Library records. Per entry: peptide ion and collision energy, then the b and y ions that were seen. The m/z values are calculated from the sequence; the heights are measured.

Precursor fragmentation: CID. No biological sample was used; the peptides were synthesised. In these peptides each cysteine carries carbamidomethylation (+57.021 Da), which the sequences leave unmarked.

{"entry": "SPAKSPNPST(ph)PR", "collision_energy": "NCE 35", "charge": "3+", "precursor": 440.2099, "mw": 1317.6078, "peaks": {"175.119": [500, "y1"], "185.092": [1300, "b2"], "227.096": [100, "y3++"], "256.129": [500, "b3"], "270.613": [100, "y4++"], "272.172": [10000, "y2"], "284.658": [300, "b6++"], "319.139": [6602, "y5++"], "341.680": [5601, "b7++"], "376.160": [300, "y6++"], "384.224": [400, "b4"], "390.206": [900, "b8++"], "424.687": [2800, "y7++"], "433.722": [3601, "b9++"], "453.186": [400, "y3"], "468.203": [500, "y8++"], "471.256": [600, "b5"], "524.229": [500, "b10++"], "532.250": [1000, "y9++"], "540.218": [900, "y4"], "568.309": [6299, "b6"], "572.755": [400, "b11++"], "616.295": [1100, "y11++"], "637.271": [5601, "y5"], "682.352": [2400, "b7"]}}

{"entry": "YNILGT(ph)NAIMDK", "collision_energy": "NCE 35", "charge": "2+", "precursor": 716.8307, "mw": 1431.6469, "peaks": {"262.140": [2500, "y2"], "278.114": [7598, "b2"], "346.176": [600, "y6++"], "391.198": [6201, "b3"], "393.180": [7598, "y3"], "436.683": [400, "y7++"], "465.194": [400, "y8++"], "504.282": [3101, "b4"], "506.264": [2600, "y4"], "521.736": [800, "y9++"], "561.303": [3000, "b5"], "577.301": [3000, "y5"], "578.278": [3701, "y10++"], "635.299": [1600, "y11++"], "691.344": [2800, "y6"], "742.317": [500, "b6"], "856.360": [1100, "b7"], "872.358": [1400, "y7"], "927.397": [1300, "b8"], "929.380": [10000, "y8"], "1040.481": [1600, "b9"], "1042.464": [7998, "y9"], "1155.548": [3000, "y10"], "1171.522": [1300, "b10"], "1269.591": [700, "y11"], "1286.549": [1899, "b11"]}}

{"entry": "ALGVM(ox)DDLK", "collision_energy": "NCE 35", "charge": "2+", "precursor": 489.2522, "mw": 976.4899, "peaks": {"147.113": [100, "y1"], "185.128": [1700, "b2"], "242.150": [600, "b3"], "260.197": [1100, "y2"], "341.218": [600, "b4"], "375.224": [200, "y3"], "397.192": [1500, "y7++"], "453.734": [1200, "y8++"], "637.286": [2300, "y5"], "718.308": [1500, "b7"], "736.355": [600, "y6"], "793.376": [10000, "y7"], "831.392": [400, "b8"]}}